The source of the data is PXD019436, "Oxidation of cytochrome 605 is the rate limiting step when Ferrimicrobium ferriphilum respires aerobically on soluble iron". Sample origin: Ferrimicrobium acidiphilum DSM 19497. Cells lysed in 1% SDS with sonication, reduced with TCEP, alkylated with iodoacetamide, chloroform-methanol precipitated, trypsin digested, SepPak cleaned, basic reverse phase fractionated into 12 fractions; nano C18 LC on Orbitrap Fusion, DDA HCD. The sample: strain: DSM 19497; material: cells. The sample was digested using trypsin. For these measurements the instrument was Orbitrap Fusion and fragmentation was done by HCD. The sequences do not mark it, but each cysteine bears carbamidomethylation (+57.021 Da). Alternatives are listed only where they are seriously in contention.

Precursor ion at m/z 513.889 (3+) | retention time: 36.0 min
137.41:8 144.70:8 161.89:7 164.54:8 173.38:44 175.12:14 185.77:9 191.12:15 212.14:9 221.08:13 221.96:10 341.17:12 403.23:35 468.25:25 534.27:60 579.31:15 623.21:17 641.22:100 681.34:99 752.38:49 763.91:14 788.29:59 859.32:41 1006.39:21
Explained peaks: 175.12 [y1], 341.17 [y5(2+)], 403.23 [y3], 534.27 [y4], 623.21 [b6-18], 641.22 [b6], 681.34 [y5], 752.38 [y6], 788.29 [b7], 859.32 [b8], 1006.39 [b9]
Call: HGDDSEFAFMLDR
Assignment confidence: secure
PTMs: none
Elemental formula: C66H94N18O23S
Bonds covered: 6 of 12
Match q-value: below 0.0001
Protein: Aminopeptidase (pepN, A0A0D8FXE1)
Position in protein: 692-704
Species: Ferrimicrobium acidiphilum
Order not fixed by the main ion series: H1-E6, L11-D12